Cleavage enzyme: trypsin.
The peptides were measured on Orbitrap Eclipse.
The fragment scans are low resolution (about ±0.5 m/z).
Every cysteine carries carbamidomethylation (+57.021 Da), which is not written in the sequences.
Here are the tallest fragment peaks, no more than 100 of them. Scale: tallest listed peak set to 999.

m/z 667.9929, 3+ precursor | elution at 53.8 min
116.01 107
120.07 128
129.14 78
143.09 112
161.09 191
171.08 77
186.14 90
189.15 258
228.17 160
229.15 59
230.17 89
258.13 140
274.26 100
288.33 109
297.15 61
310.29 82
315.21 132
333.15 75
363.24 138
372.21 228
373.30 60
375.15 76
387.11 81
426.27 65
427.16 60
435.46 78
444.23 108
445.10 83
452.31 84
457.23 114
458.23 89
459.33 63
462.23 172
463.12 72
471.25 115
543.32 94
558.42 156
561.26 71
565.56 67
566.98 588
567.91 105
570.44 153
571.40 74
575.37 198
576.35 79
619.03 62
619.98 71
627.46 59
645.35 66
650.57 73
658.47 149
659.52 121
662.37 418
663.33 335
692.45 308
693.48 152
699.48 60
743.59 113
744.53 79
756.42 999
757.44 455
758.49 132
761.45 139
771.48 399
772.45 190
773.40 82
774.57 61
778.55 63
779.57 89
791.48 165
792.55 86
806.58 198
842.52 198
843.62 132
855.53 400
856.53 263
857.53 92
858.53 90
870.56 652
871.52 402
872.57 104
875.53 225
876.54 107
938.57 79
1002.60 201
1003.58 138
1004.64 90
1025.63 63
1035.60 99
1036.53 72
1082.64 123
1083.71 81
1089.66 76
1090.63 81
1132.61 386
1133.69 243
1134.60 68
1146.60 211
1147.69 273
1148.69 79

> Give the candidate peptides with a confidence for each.
M[+15.9949]ARPWLVPCNVSPDSTR
Confidence: 0.99
Alternatives: none

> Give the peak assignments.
[(120.07, "a1"), (288.33, "y5++"), (363.24, "y3"), (375.15, "b3"), (566.98, "y10++"), (575.37, "y5"), (576.35, "y5 isotope"), (645.35, "y6-NH3"), (658.47, "b5"), (662.37, "y6"), (761.45, "y7"), (771.48, "b6"), (772.45, "b6 isotope"), (842.52, "a7"), (870.56, "b7"), (871.52, "b7 isotope"), (875.53, "y8"), (876.54, "y8 isotope"), (1035.60, "y9"), (1036.53, "y9 isotope"), (1132.61, "y10"), (1133.69, "y10 isotope")]

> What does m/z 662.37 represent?
The ion observed at m/z 662.37 is y6. It represents the last 6 residues (SPDSTR), charge 1+.

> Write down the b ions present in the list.
b3, b5, b6 and b7.

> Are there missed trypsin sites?
No missed sites.

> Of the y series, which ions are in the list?
y3, y5, y6, y7, y8, y9 and y10.